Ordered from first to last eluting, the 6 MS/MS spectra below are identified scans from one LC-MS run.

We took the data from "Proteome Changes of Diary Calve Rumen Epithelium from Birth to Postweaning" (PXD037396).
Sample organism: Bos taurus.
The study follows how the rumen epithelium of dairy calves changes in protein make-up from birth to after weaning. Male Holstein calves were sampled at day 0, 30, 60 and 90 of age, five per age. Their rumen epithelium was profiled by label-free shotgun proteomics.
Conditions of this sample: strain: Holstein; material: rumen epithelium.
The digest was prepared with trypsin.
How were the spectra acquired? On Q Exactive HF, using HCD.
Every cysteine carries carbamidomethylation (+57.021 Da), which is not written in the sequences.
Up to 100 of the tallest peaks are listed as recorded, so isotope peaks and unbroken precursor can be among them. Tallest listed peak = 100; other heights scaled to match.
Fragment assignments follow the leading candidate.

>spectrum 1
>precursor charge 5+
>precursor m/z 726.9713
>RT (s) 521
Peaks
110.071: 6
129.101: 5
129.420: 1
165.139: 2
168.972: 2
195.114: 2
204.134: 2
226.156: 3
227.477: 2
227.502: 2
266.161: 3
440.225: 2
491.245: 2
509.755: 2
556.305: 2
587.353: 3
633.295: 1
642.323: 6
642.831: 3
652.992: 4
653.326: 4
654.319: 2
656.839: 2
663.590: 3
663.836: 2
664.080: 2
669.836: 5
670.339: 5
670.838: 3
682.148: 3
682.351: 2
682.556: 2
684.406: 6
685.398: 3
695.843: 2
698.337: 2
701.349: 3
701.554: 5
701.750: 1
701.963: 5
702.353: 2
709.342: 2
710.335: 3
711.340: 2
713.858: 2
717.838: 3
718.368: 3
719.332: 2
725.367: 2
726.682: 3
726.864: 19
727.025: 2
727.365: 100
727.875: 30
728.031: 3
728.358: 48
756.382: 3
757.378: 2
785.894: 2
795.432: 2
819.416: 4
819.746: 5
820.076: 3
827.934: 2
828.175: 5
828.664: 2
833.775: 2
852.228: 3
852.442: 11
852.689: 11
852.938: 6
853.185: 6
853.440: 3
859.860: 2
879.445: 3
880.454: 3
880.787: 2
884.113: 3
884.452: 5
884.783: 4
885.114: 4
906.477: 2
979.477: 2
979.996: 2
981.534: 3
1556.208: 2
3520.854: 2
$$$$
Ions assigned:
204.134: y2
654.319: y6
879.445: y8
440.225: y8++
669.836: y12++
652.992: y17+++
819.416: y22+++
884.113: y24+++
226.156: b2
981.534: b9
129.101: y1-H2O
110.071: imm(H)
653.326: y17+++ iso1
670.339: y12++ iso1
670.838: y12++ iso2
819.746: y22+++ iso1
820.076: y22+++ iso2
880.454: y8 iso1
884.452: y24+++ iso1
884.783: y24+++ iso2
885.114: y24+++ iso3
Top hit: KPPPAPQQHPPPPAPHPQQQHPPQHPQNQAHGK [strong, 90%]
Source protein: Cytoskeleton associated protein 4 (CKAP4, F1ME65)
Location: 35-67
Organism: Bos taurus

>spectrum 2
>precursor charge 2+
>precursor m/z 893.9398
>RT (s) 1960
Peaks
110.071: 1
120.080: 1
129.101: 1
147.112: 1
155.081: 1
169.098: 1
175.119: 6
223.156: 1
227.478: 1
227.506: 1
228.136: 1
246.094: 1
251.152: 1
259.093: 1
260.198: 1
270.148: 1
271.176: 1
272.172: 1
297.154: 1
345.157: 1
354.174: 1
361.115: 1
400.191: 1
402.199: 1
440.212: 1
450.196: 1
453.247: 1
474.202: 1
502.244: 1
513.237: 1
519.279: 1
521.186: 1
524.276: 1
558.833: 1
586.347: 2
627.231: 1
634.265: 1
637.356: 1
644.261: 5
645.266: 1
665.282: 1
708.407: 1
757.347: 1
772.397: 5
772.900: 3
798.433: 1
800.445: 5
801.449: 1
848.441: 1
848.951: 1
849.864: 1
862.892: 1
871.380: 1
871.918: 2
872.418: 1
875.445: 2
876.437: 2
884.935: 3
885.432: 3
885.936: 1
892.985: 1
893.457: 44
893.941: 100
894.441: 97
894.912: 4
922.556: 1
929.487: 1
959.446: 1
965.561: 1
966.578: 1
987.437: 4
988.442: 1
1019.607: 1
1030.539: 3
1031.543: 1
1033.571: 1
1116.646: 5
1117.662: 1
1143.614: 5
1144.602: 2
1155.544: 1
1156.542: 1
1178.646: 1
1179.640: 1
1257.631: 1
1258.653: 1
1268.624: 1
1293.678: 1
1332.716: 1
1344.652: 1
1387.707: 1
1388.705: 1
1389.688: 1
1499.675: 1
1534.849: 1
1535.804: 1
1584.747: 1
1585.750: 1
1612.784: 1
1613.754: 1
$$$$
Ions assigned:
175.119: y1
519.279: y4
800.445: y7
929.487: y8
1030.539: y9
1143.614: y10
1258.653: y11
1387.707: y12
772.397: y13++
400.191: b4
644.261: b6
757.347: b7
987.437: b9
1155.544: b11
1268.624: b12
1499.675: b14
1612.784: b15
271.176: y2-NH3
502.244: y4-NH3
627.231: b6-NH3
959.446: a9
884.935: precursor-H2O++
893.941: precursor++
169.098: int(PA)
345.157: int(AIC)
645.266: b6 iso1
772.900: y13++ iso1
801.449: y7 iso1
885.432: precursor-H2O++ iso1
885.936: precursor-H2O++ iso2
894.441: precursor++ iso1
988.442: b9 iso1
1031.543: y9 iso1
1156.542: b11 iso1
1388.705: y12 iso1
Top hit: AGDREDITEPAICALR [very strong, 99%]
Source protein: Catenin beta-1 (CTNNB1, Q0VCX4)
Location: 454-469
Organism: Bos taurus

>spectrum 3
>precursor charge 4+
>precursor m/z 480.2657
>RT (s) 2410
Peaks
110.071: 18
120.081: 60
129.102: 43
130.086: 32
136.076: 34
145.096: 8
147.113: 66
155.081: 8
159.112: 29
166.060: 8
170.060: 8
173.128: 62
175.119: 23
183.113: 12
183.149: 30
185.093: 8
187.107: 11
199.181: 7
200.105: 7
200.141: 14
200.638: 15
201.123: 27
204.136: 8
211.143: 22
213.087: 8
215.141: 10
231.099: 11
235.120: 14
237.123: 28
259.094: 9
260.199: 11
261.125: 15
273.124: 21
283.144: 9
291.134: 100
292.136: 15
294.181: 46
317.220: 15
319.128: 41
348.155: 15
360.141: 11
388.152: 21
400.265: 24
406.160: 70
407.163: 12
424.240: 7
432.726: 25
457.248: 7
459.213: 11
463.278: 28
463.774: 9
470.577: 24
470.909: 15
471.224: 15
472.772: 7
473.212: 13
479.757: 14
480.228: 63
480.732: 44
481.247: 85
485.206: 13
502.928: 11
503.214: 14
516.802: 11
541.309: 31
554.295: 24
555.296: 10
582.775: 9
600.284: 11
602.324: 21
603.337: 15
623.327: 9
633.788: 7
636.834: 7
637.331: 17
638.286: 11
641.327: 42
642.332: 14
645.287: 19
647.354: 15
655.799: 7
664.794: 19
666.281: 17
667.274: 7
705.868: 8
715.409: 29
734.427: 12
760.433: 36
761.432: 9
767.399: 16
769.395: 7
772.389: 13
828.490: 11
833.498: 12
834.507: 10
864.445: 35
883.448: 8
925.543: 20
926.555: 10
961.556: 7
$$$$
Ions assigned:
147.113: y1
260.199: y2
734.427: y6
833.498: y7
961.556: y8
516.802: y9++
201.123: b2
459.213: b4
129.102: y1-H2O
130.086: y1-NH3
472.772: y8-NH3++
183.113: b2-H2O
767.399: b8-H2O
173.128: a2
110.071: imm(H)
834.507: y7 iso1
Top hit: VTEELAAATAQVSHLHLK [very strong, 99%]
Source protein: peptidylprolyl isomerase (FKBP15, A0AAA9TG77)
Location: 641-658
Organism: Bos taurus

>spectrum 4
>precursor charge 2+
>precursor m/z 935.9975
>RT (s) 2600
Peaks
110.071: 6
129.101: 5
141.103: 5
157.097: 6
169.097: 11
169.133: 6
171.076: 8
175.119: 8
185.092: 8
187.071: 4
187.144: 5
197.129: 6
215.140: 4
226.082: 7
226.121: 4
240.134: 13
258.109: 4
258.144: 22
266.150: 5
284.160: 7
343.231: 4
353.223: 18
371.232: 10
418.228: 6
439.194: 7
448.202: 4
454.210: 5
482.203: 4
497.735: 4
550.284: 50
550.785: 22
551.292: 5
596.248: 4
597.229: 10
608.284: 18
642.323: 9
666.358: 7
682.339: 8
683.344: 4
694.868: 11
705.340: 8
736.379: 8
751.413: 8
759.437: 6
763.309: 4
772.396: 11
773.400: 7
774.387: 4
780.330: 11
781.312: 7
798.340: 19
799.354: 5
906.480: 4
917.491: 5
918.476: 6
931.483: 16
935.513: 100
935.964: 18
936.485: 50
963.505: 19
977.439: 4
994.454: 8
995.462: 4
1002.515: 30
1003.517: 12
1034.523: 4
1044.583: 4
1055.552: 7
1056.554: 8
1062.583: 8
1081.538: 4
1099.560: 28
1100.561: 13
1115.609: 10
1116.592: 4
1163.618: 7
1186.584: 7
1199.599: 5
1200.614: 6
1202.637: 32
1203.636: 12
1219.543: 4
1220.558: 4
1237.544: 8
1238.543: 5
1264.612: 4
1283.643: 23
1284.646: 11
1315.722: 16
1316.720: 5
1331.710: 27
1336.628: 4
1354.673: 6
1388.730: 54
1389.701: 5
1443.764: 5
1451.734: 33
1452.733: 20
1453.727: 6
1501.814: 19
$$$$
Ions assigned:
175.119: y1
759.437: y6
931.483: y8
1002.515: y9
1115.609: y10
1202.637: y11
1315.722: y12
1443.764: y13
1003.517: y9 iso1
1203.636: y11 iso1
1316.720: y12 iso1
Top hit: GLGEAQLSLAGDVDELKR [strong, 90%]
Source protein: Cytoskeleton associated protein 4 (CKAP4, F1ME65)
Location: 464-481
Organism: Bos taurus

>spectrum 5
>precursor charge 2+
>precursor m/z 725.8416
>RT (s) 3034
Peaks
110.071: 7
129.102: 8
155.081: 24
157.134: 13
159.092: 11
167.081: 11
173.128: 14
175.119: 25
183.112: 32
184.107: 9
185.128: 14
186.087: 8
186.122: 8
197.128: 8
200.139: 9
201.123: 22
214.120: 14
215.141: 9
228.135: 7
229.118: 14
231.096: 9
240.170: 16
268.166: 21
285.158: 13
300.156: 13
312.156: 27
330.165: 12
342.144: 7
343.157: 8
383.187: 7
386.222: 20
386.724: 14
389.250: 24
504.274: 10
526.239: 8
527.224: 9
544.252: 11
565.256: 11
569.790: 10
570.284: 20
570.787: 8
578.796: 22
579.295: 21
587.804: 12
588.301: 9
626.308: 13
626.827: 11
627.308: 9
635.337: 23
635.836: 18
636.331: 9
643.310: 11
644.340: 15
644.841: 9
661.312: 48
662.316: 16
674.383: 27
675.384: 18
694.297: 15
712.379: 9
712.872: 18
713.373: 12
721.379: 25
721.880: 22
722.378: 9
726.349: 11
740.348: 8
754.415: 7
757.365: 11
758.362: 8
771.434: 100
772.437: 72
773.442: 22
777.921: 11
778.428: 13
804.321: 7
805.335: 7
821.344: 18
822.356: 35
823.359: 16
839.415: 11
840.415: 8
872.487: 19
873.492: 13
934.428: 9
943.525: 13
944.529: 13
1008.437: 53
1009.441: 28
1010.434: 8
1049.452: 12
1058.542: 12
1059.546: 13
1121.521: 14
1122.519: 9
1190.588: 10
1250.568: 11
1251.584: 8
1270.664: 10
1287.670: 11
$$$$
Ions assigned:
175.119: y1
565.256: y4
694.297: y5
822.356: y6
1008.437: y7
1121.521: y8
1250.568: y9
201.123: b2
330.165: b3
805.335: y6-NH3
183.112: b2-H2O
312.156: b3-H2O
173.128: a2
159.092: imm(W)
823.359: y6 iso1
1009.441: y7 iso1
1122.519: y8 iso1
Top hit: VTEIWQEMMQR [very strong, 99%]
Source protein: Superoxide dismutase [Cu-Zn] (SOD3, A0AAA9TFG3)
Location: 97-107
Organism: Bos taurus
Looks chimeric with: QVASHVGLHSASIPGILALDLCPSDTNK/4 at m/z 725.88, with b2 228.135, y6 661.312, y7 821.344, y8 934.428, y9 1049.452, b13 1287.670

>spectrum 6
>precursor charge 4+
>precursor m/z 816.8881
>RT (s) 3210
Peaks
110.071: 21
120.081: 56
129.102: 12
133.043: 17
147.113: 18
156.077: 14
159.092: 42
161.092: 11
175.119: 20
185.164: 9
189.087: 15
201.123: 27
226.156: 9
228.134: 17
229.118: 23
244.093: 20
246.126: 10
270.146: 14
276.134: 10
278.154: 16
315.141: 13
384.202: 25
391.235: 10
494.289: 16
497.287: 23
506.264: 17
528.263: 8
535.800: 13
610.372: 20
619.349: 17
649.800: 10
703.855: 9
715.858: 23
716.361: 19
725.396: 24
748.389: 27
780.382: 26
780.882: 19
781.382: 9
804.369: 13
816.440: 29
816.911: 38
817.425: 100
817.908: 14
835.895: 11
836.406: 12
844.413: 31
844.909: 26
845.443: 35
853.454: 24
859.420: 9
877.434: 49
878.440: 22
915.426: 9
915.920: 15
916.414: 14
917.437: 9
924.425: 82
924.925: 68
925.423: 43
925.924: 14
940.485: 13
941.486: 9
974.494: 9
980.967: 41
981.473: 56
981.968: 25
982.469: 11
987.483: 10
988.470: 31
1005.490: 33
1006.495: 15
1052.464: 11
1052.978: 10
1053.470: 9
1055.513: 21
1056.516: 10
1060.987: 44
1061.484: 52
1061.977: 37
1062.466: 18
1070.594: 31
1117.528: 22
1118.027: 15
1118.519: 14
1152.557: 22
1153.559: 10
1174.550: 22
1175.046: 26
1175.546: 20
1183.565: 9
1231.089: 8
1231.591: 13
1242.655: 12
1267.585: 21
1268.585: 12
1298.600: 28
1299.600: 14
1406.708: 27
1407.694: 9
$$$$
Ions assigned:
175.119: y1
494.289: y3
974.494: y7
715.858: y11++
780.382: y12++
844.413: y13++
924.425: y14++
980.967: y15++
1060.987: y16++
1117.528: y17++
1174.550: y18++
1231.089: y19++
229.118: b2
804.369: b6
917.437: b7
835.895: y13-NH3++
915.426: y14-H2O++
915.920: y14-NH3++
1052.464: y16-NH3++
201.123: a2
110.071: imm(H)
120.081: imm(F)
133.043: imm(C(cam))
159.092: imm(W)
716.361: y11++ iso1
780.882: y12++ iso1
781.382: y12++ iso2
844.909: y13++ iso1
916.414: y14-NH3++ iso1
924.925: y14++ iso1
925.423: y14++ iso2
925.924: y14++ iso3
981.473: y15++ iso1
981.968: y15++ iso2
982.469: y15++ iso3
1061.484: y16++ iso1
1061.977: y16++ iso2
1118.027: y17++ iso1
1118.519: y17++ iso2
1175.046: y18++ iso1
1175.546: y18++ iso2
1231.591: y19++ iso1
Top hit: VEWQNFLNLCICQESQLQHVEDYRR [very strong, 99%]
Source protein: Envoplakin (EVPL, E1B9N6)
Location: 313-337
Organism: Bos taurus
Looks chimeric with: FVHLLDQSDQDFQEELDLMK/3 at m/z 817.39, with y1 147.113, y2 278.154, b3 384.202, y3 391.235, b4 497.287, y4 506.264, b5 610.372, y5 619.349, b6 725.396, y6 748.389, b7 853.454, y7 877.434, b8 940.485, y8 1005.490, b9 1055.513, y9 1152.557, y10 1267.585, b11 1298.600